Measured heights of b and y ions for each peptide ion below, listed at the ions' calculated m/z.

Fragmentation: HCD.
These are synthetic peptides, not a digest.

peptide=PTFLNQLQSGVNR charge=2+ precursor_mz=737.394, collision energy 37
175.119  29.0 y1
199.108  61.0 b2
289.162  11.3 y2
346.176  42.8 b3
388.230  3.8 y3
445.252  18.4 y4
459.260  10.2 b4
532.284  49.2 y5
573.303  6.5 b5
660.342  67.5 y6
701.362  5.3 b6
773.426  73.5 y7
814.446  2.4 b7
901.485  52.4 y8
1015.528  100.0 y9
1128.612  49.2 y10
1275.680  36.9 y11
1376.728  18.7 y12

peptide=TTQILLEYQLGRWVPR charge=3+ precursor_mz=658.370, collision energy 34
203.103  8.9 b2
272.172  10.1 y2
331.161  10.6 b3
357.214  0.7 y5^2
371.240  2.2 y3
385.725  1.8 y6^2
442.267  2.2 y7^2
444.245  6.4 b4
506.296  2.6 y8^2
557.319  4.6 y4
557.329  4.6 b5
587.828  27.3 y9^2
652.349  34.4 y10^2
708.891  66.0 y11^2
708.896  66.0 b12^2
765.433  100.0 y12^2
770.442  2.0 y6
821.975  59.4 y13^2
883.526  0.7 y7
886.004  39.9 y14^2
936.528  2.2 y15^2
1011.585  0.5 y8
1174.648  0.6 y9
1303.691  0.5 y10
1529.859  0.6 y12

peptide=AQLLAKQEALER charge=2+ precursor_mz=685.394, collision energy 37
175.119  20.6 y1
200.103  100.0 b2
304.162  3.1 y2
313.187  39.6 b3
417.246  3.3 y3
426.271  3.1 b4
437.243  3.9 y7^2
472.762  4.6 y8^2
488.283  15.9 y4
497.308  1.2 b5
529.304  3.9 y9^2
585.846  5.3 y10^2
617.325  14.2 y5
649.875  0.6 y11^2
745.384  32.6 y6
753.462  0.5 b7
873.479  34.6 y7
882.504  0.9 b8
944.516  59.2 y8
1057.600  35.7 y9
1170.684  23.2 y10

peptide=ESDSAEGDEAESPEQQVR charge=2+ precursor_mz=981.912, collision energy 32
175.119  20.1 y1
217.082  5.3 b2
274.187  8.2 y2
332.109  7.3 b3
402.246  11.1 y3
419.141  5.0 b4
490.178  10.8 b5
530.305  17.9 y4
619.221  5.3 b6
659.347  4.2 y5
756.400  97.2 y6
791.269  4.5 b8
843.432  100.0 y7
920.312  3.1 b9
972.474  62.3 y8
1043.512  61.2 y9
1172.554  37.8 y10
1207.423  3.3 b12
1287.581  21.2 y11
1344.603  90.9 y12
1473.645  46.8 y13
1544.682  11.0 y14
1631.714  5.2 y15

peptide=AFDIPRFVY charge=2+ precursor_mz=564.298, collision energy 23
182.081  12.9 y1
219.113  21.3 b2
281.150  2.0 y2
334.140  52.5 b3
341.190  0.6 y5^2
397.732  0.9 y6^2
424.227  1.7 b7^2
428.218  0.2 y3
447.224  14.8 b4
455.245  0.2 y7^2
473.761  6.9 b8^2
528.779  4.0 y8^2
544.277  0.6 b5
584.319  1.8 y4
681.372  100.0 y5
700.378  1.2 b6
794.456  12.5 y6
847.446  4.5 b7
909.483  53.7 y7
946.515  15.4 b8
1056.551  0.9 y8

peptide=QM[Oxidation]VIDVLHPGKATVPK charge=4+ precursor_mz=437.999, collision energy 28
147.113  35.0 y1
215.143  2.1 y6^3
244.166  100.0 y2
258.163  4.2 y5^2
266.501  1.3 y8^3
276.101  8.6 b2
312.187  16.3 y9^3
343.234  14.9 y3
349.882  5.6 y10^3
375.170  6.0 b3
382.905  13.2 y11^3
399.248  90.5 y8^2
421.247  17.7 y12^3
444.282  11.4 y4
458.942  17.4 y13^3
467.777  41.2 y9^2
488.254  3.4 b4
491.964  10.9 y14^3
515.319  10.7 y5
524.319  36.1 y10^2
534.961  1.8 b15^3
573.853  21.2 y11^2
603.281  5.4 b5
631.367  87.8 y12^2
687.909  15.6 y13^2
700.435  6.9 y7
702.349  2.6 b6
797.488  29.9 y8

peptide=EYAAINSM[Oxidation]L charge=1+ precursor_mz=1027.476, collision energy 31
279.137  42.2 y2
293.113  29.7 b2
364.150  96.5 b3
366.169  42.8 y3
435.187  100.0 b4
480.212  34.9 y4
548.271  25.6 b5

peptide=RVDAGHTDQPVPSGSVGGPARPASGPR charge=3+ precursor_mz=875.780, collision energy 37
175.119  15.7 y1
256.177  4.0 b2
272.172  3.8 y2
318.664  6.2 b6^2
329.193  3.9 y3
369.188  8.1 b7^2
370.712  1.7 y7^2
371.204  63.3 b3
416.225  3.3 y4
426.702  42.5 b8^2
442.241  4.8 b4
454.757  3.0 y9^2
483.267  3.1 y10^2
490.731  92.9 b9^2
499.262  9.2 b5
511.778  4.4 y11^2
539.257  30.9 b10^2
561.312  3.1 y12^2
584.315  34.8 y6
588.791  16.5 b11^2
633.339  5.7 y14^2
636.321  11.5 b6
637.318  4.1 b12^2
676.855  2.4 y15^2
725.381  32.4 y16^2
737.369  4.8 b7
823.442  29.2 y18^2
830.906  2.8 b17^2
852.396  100.0 b8
887.471  84.8 y19^2
944.985  8.1 y20^2
965.528  2.7 y10
980.454  27.2 b9
995.509  7.4 y21^2
1021.512  6.2 b21^2
1022.549  3.4 y11
1064.038  2.0 y22^2
1092.549  5.5 y23^2
1128.067  21.5 y24^2
1176.576  16.2 b11
1177.583  11.6 b25^2
1185.581  4.0 y25^2
1226.110  3.2 b26^2
1235.115  8.2 y26^2
1352.703  2.1 y15
1449.756  11.4 y16

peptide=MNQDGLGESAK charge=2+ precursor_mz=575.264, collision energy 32
147.113  19.4 y1
218.150  10.9 y2
246.091  52.7 b2
305.182  39.1 y3
374.149  12.1 b3
434.225  9.7 y4
452.722  8.2 y9^2
489.176  6.0 b4
491.246  97.0 y5
509.744  12.2 y10^2
604.330  18.8 y6
659.282  1.9 b6
661.352  93.6 y7
776.378  100.0 y8
904.437  59.2 y9
1018.480  41.5 y10

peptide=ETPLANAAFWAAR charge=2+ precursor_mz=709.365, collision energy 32
175.119  10.5 y1
231.098  6.9 b2
246.156  5.2 y2
317.193  12.0 y3
328.150  1.9 b3
361.193  1.6 y6^2
441.234  3.0 b4
503.272  17.8 y4
512.271  2.6 b5
594.320  50.7 y11^2
644.844  1.5 y12^2
650.341  28.5 y5
721.378  45.7 y6
792.415  35.9 y7
906.458  70.0 y8
977.495  100.0 y9
1090.579  25.3 y10
1101.536  2.7 b10
1187.632  35.4 y11

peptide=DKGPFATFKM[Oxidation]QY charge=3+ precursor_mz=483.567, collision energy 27
182.081  100.0 y1
244.129  19.3 b2
273.140  4.4 b5^2
301.151  10.4 b3
308.658  14.0 b6^2
310.140  4.1 y2
359.182  11.4 b7^2
366.673  10.7 y5^2
398.203  11.3 b4
417.197  22.1 y6^2
457.175  13.9 y3
545.272  84.3 b5
570.281  15.7 b10^2
585.270  45.4 y4
616.309  79.6 b6
634.311  36.4 b11^2
717.357  24.2 b7
732.339  53.4 y5
833.386  31.3 y6
864.425  6.5 b8
904.423  7.5 y7
992.520  11.6 b9

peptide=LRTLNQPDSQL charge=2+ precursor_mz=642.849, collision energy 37
132.102  6.1 y1
260.160  6.3 y2
270.192  10.4 b2
299.687  5.7 b5^2
347.193  4.3 y3
363.716  5.7 b6^2
371.240  4.6 b3
412.243  1.2 b7^2
484.324  15.3 b4
513.272  2.3 b9^2
559.272  14.8 y5
598.367  46.7 b5
726.426  100.0 b6
823.478  1.3 b7
938.505  63.9 b8
1025.537  16.1 b9
1153.596  6.9 b10

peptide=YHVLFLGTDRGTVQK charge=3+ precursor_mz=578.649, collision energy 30
147.113  20.9 y1
275.171  4.5 y2
301.130  100.0 b2
344.709  2.1 y6^2
374.240  1.6 y3
400.198  33.0 b3
481.257  2.5 y9^2
513.282  6.4 b4
537.799  10.1 y10^2
611.333  23.8 y11^2
660.350  7.3 b5
667.875  48.3 y12^2
680.854  9.0 b12^2
717.409  80.1 y13^2
730.388  3.7 b13^2
773.434  1.9 b6
785.939  1.9 y14^2
794.418  1.6 b14^2
904.485  4.3 y8
961.506  20.7 y9
1074.590  9.7 y10
1221.659  5.4 y11